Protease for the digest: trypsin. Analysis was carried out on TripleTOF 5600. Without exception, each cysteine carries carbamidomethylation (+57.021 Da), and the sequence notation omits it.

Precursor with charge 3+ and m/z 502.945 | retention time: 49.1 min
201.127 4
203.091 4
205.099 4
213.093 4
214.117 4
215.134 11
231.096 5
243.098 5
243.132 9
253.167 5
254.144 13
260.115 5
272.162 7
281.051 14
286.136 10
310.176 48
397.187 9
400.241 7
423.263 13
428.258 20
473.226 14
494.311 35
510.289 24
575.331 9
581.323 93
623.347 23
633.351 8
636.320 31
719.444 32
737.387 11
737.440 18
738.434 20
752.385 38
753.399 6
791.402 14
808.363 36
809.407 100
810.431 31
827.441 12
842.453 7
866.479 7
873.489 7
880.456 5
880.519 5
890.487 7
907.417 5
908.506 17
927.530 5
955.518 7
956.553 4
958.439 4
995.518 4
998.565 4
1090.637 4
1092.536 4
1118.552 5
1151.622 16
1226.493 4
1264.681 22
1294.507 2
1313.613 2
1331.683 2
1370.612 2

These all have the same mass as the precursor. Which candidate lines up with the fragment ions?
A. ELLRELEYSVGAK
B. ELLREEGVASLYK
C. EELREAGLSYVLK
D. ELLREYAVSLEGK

ELLREEGVASLYK (B). Number of matched b and y ions: 5 for A, 10 for B, 0 for C and 5 for D.

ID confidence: 99%
Peak annotations: 310.176 is y2 | 423.263 is y3 | 510.289 is y4 | 581.323 is y5 | 866.479 is y8 | 995.518 is y9 | 1151.622 is y10 | 1264.681 is y11 | 243.132 is b2 | 827.441 is b7 | 494.311 is b4-H2O | 623.347 is b5-H2O | 752.385 is b6-H2O | 809.407 is b7-H2O | 272.162 is int. ASL